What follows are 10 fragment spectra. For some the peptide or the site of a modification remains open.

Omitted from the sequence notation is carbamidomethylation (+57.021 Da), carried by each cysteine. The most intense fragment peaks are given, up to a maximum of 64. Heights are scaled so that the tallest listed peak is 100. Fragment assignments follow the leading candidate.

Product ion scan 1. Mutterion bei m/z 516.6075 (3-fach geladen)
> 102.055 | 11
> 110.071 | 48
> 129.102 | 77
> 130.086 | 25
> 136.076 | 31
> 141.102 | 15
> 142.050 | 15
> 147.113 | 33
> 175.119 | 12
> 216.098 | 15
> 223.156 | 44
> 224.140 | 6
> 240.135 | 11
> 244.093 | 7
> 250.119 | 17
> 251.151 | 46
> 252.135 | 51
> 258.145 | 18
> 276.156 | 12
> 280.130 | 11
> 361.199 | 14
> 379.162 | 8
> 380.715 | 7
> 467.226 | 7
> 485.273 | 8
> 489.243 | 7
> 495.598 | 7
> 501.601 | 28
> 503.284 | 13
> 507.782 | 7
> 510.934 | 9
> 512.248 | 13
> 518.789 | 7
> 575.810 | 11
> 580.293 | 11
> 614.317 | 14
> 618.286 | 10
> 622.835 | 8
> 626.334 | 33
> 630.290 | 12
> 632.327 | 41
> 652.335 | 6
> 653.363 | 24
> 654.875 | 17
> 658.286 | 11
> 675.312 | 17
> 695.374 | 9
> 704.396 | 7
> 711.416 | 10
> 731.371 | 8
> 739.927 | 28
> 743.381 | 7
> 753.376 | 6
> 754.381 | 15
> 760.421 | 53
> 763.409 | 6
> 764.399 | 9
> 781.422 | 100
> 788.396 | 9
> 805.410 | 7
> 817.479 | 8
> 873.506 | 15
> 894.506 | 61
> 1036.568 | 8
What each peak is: no ion series assigned
Putative peptide: no peptide assigned

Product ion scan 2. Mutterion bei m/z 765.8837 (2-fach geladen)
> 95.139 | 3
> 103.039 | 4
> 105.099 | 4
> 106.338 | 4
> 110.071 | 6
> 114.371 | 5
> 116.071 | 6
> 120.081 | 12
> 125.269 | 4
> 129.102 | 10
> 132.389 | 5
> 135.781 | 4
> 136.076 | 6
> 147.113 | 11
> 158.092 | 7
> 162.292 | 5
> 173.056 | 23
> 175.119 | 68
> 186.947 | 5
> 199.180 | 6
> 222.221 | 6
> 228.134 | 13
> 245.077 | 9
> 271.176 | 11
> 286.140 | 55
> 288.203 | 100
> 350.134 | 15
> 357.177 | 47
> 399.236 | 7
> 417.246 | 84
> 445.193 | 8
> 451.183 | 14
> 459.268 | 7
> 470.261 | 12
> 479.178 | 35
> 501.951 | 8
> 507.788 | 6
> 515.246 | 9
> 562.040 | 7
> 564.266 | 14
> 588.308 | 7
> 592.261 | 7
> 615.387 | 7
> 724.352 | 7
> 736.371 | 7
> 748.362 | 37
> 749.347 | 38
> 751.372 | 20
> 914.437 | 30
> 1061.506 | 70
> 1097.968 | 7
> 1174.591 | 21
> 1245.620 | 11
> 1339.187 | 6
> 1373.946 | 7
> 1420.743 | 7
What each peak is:
m/z 175.12: y1+
m/z 459.27: y4+
m/z 588.31: y5+
m/z 751.37: y6+
m/z 914.44: y7+
m/z 1061.51: y8+
m/z 1174.59: y9+
m/z 1245.62: y10+
m/z 158.09: y1-NH3+
m/z 286.14: internal-EVG
m/z 120.08: Imm-F
m/z 136.08: Imm-Y
Putative peptide: (ac)-ELAIFYYEVGQR at M+1 (probable)
Stretches of unproven order: E1-L2, V9-Q11

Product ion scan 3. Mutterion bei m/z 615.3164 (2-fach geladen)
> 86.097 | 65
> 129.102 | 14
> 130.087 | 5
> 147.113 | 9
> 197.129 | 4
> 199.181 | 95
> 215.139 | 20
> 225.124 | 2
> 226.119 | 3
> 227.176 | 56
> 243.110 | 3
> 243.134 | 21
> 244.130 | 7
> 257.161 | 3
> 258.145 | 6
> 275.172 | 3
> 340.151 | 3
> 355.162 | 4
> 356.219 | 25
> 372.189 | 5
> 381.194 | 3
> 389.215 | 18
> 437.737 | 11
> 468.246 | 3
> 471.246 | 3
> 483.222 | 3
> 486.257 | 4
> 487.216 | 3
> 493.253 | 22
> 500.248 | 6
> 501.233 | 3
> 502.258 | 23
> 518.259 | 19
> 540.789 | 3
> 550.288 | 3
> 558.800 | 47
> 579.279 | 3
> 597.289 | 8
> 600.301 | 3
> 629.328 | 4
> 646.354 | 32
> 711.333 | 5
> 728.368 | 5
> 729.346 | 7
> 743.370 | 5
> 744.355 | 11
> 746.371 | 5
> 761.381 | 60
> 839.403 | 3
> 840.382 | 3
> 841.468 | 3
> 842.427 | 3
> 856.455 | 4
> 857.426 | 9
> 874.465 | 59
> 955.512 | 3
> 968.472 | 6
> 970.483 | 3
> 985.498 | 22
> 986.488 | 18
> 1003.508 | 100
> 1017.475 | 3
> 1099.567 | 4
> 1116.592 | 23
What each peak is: no ion series assigned
Putative peptide: unidentified

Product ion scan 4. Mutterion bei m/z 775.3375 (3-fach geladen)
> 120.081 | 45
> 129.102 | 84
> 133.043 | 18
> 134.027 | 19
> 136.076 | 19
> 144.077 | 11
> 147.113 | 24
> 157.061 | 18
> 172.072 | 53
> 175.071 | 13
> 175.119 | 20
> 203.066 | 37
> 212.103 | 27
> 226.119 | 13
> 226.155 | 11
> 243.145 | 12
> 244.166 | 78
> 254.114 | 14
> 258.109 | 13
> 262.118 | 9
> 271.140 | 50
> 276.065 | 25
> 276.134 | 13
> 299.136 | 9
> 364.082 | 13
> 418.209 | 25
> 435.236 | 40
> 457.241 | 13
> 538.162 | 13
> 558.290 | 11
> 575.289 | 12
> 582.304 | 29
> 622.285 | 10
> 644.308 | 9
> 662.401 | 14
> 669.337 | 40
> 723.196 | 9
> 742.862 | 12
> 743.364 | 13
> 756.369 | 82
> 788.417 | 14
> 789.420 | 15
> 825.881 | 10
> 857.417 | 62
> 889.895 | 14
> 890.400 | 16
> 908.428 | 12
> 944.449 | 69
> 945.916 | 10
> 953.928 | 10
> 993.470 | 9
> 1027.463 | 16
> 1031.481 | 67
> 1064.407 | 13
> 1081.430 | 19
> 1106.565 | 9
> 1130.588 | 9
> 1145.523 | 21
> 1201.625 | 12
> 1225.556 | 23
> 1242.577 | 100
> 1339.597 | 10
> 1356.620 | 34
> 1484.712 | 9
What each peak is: no ion series assigned
Putative peptide: not identified

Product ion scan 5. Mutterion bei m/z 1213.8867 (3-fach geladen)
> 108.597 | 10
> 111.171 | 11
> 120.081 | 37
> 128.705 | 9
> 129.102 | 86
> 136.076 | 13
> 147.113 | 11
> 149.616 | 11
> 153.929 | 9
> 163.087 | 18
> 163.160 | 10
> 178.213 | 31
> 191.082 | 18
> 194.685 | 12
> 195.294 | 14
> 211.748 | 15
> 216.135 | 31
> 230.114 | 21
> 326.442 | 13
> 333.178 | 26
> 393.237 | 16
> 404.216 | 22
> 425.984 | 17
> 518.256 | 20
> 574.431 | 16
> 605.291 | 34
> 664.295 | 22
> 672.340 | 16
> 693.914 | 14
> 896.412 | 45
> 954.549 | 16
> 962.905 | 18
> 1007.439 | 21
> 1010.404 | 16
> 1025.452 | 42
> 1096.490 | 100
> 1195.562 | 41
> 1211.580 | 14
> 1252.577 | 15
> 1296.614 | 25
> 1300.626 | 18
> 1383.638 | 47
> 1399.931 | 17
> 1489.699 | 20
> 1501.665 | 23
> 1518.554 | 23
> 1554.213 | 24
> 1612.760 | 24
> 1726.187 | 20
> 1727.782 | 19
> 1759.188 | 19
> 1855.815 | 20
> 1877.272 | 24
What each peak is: no ion series assigned
Putative peptide: not identified

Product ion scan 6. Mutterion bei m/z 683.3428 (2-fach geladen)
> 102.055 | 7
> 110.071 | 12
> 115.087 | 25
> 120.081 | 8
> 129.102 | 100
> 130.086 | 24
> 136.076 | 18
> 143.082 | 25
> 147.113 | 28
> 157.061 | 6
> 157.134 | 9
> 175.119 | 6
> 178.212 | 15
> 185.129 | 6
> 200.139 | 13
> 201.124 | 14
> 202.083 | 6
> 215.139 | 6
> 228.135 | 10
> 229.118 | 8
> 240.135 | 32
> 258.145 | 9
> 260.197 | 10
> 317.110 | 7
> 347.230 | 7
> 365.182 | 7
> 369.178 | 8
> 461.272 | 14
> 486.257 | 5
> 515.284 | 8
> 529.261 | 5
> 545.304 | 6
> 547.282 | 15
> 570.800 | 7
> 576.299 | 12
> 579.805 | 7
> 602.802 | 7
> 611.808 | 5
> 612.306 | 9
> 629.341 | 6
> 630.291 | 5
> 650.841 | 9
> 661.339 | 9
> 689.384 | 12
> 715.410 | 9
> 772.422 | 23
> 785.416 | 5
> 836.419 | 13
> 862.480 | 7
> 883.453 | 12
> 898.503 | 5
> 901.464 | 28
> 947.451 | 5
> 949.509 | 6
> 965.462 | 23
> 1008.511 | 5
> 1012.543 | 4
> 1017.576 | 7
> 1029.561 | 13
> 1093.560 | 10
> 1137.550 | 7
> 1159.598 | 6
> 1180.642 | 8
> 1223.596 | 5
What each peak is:
m/z 147.11: y1+
m/z 260.20: y2+
m/z 347.23: y3+
m/z 461.27: y4+
m/z 576.30: y5+
m/z 689.38: y6+
m/z 836.42: y7+
m/z 965.46: y8+
m/z 1093.56: y9+
m/z 547.28: y9++
m/z 611.81: y10++
m/z 129.10: y1-H2O+
m/z 130.09: y1-NH3+
m/z 772.42: y7-CH4SO+
m/z 901.46: y8-CH4SO+
m/z 947.45: y8-H2O+
m/z 1029.56: y9-CH4SO+
m/z 515.28: y9-CH4SO++
m/z 579.81: y10-CH4SO++
m/z 602.80: y10-H2O++
m/z 317.11: internal-DNS
m/z 102.06: Imm-E
m/z 612.31: y10++ iso1
Putative peptide: (ac)-VEKEM(ox)LDNSLK at M+2 (confident)
Stretches of unproven order: none

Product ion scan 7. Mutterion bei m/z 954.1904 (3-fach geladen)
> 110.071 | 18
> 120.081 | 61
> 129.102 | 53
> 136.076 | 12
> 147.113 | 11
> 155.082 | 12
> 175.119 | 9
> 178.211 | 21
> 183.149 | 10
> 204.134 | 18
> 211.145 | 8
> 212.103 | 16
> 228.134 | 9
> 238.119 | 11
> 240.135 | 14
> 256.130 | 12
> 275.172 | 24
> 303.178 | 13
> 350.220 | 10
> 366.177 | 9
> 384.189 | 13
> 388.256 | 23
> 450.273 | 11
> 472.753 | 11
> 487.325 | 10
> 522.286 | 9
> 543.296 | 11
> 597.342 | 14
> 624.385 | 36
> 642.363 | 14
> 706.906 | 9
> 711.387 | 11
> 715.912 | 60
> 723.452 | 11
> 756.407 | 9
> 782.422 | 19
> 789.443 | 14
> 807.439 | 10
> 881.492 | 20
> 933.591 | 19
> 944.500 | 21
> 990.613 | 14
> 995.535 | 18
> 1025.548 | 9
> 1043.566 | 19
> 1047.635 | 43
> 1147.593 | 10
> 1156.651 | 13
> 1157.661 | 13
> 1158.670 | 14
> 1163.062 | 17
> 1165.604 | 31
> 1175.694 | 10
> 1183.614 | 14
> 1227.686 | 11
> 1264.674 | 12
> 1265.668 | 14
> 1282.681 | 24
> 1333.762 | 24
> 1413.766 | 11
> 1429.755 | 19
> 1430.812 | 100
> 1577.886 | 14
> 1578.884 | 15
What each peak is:
m/z 147.11: y1+
m/z 204.13: y2+
m/z 275.17: y3+
m/z 388.26: y4+
m/z 487.33: y5+
m/z 624.39: y6+
m/z 723.45: y7+
m/z 933.59: y9+
m/z 990.61: y10+
m/z 1047.64: y11+
m/z 1175.69: y12+
m/z 1333.76: y14+
m/z 1430.81: y15+
m/z 715.91: y15++
m/z 1577.89: y16+
m/z 789.44: y16++
m/z 240.14: b2+
m/z 450.27: b4+
m/z 597.34: b5+
m/z 711.39: b6+
m/z 782.42: b7+
m/z 881.49: b8+
m/z 995.54: b9+
m/z 1183.61: b11+
m/z 1282.68: b12+
m/z 1429.76: b13+
m/z 129.10: y1-H2O+
m/z 1158.67: y12-NH3+
m/z 706.91: y15-H2O++
m/z 1165.60: b11-H2O+
m/z 1264.67: b12-H2O+
m/z 1265.67: b12-NH3+
m/z 155.08: internal-PG
m/z 183.15: internal-PL-CO
m/z 211.15: internal-PL
m/z 212.10: internal-GGP
m/z 238.12: internal-PGT-H2O
m/z 256.13: internal-PGT
m/z 350.22: internal-LVH
m/z 384.19: internal-PGTQ
m/z 543.30: internal-PLFNA
m/z 642.36: internal-PLFNAV
m/z 110.07: Imm-H
m/z 120.08: Imm-F
m/z 1578.88: y16+ iso1
Putative peptide: (pyro)-EKPLFNAVNSTVFPGTQGGPLVHVIAGK at M+1 (confident)
Stretches of unproven order: E1-K2, P3-L4, S10-T11, G15-T16, P20-L21

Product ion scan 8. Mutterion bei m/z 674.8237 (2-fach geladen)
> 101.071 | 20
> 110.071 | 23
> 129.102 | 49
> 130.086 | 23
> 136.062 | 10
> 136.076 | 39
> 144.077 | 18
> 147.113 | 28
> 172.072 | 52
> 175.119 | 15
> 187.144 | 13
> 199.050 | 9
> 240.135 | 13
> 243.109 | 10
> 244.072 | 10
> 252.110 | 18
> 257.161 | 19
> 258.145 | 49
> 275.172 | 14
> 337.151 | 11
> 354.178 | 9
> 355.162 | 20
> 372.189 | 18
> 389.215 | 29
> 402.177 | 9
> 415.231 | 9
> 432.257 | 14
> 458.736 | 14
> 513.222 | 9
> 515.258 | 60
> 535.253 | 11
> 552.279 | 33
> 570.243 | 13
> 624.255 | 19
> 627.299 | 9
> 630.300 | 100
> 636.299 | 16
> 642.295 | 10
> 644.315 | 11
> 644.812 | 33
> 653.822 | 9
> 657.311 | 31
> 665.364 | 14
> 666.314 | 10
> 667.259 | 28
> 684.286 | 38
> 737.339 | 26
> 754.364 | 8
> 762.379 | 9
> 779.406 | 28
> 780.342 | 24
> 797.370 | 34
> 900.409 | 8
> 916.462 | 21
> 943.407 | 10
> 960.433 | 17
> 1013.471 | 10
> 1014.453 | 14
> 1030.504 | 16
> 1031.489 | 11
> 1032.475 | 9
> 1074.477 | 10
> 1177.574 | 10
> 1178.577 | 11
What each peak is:
m/z 147.11: y1+
m/z 275.17: y2+
m/z 389.22: y3+
m/z 552.28: y4+
m/z 665.36: y5+
m/z 779.41: y6+
m/z 916.46: y7+
m/z 458.74: y7++
m/z 1031.49: y8+
m/z 1178.58: y9+
m/z 570.24: b4+
m/z 684.29: b5+
m/z 797.37: b6+
m/z 960.43: b7+
m/z 1074.48: b8+
m/z 129.10: y1-H2O+
m/z 130.09: y1-NH3+
m/z 257.16: y2-H2O+
m/z 258.15: y2-NH3+
m/z 372.19: y3-NH3+
m/z 535.25: y4-NH3+
m/z 762.38: y6-NH3+
m/z 1014.45: y8-NH3+
m/z 667.26: b5-NH3+
m/z 780.34: b6-NH3+
m/z 943.41: b7-NH3+
m/z 666.31: precursor-NH3++
m/z 243.11: internal-NQ
m/z 252.11: internal-HN
m/z 101.07: Imm-Q
m/z 110.07: Imm-H
m/z 136.08: Imm-Y
Putative peptide: (ac)-QFN(deam)HNIYNQK (probable)
Precursor error: +9.0 ppm
Stretches of unproven order: none

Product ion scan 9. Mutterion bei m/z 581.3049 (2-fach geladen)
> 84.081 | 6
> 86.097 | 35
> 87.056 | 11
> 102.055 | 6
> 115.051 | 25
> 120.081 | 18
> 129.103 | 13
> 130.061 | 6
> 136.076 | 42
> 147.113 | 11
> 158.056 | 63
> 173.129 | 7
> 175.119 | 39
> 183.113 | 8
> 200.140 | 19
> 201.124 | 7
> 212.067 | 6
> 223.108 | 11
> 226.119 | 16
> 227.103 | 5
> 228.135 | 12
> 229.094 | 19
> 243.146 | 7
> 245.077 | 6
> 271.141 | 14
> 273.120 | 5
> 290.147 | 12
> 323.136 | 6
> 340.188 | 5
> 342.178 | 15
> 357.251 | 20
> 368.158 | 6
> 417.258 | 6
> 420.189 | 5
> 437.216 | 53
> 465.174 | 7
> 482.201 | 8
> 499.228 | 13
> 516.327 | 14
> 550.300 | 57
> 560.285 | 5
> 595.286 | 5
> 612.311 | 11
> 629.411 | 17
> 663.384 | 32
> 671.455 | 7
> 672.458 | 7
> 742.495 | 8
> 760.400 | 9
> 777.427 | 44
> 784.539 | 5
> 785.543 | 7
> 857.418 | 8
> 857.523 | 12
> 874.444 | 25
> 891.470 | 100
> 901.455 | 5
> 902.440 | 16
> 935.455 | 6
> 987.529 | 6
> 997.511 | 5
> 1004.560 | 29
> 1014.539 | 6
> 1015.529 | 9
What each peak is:
m/z 175.12: y1+
m/z 290.15: y2+
m/z 437.22: y3+
m/z 550.30: y4+
m/z 663.38: y5+
m/z 777.43: y6+
m/z 891.47: y7+
m/z 1004.56: y8+
m/z 273.12: y2-NH3+
m/z 420.19: y3-NH3+
m/z 760.40: y6-NH3+
m/z 874.44: y7-NH3+
m/z 987.53: y8-NH3+
m/z 200.14: internal-IN-CO
m/z 228.14: internal-IN
m/z 229.09: internal-NN
m/z 342.18: internal-INN
m/z 86.10: Imm-L/I
m/z 87.06: Imm-N
m/z 120.08: Imm-F
Putative peptide: (ac)-N(deam)INNLIFDR (possible); (ac)-NINNLIFDR at M+1 (unlikely)

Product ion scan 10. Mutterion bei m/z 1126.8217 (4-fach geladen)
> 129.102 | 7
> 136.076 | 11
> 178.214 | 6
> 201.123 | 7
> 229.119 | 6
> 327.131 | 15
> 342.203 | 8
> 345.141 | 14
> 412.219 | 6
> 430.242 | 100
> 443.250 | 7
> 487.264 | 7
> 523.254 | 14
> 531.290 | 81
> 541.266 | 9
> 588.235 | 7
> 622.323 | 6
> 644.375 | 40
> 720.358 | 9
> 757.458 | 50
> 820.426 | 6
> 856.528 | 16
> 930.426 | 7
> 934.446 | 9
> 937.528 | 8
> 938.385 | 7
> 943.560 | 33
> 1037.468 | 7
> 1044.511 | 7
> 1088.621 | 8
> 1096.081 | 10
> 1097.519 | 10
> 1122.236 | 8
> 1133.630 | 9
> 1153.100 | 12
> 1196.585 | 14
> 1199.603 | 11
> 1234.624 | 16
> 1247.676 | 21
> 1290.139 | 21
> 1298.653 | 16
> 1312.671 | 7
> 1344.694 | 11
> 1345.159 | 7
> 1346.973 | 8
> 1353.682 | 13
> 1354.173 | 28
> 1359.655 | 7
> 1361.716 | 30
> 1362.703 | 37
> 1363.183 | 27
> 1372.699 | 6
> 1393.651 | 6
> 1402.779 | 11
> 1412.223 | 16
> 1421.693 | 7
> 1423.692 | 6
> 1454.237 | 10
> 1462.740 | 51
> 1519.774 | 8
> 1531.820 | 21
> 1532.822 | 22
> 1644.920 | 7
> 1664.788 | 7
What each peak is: no ion series assigned
Putative peptide: no confident match

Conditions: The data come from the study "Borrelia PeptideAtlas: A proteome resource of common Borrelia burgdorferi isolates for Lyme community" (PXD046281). The sample analysed here came from Borreliella burgdorferi.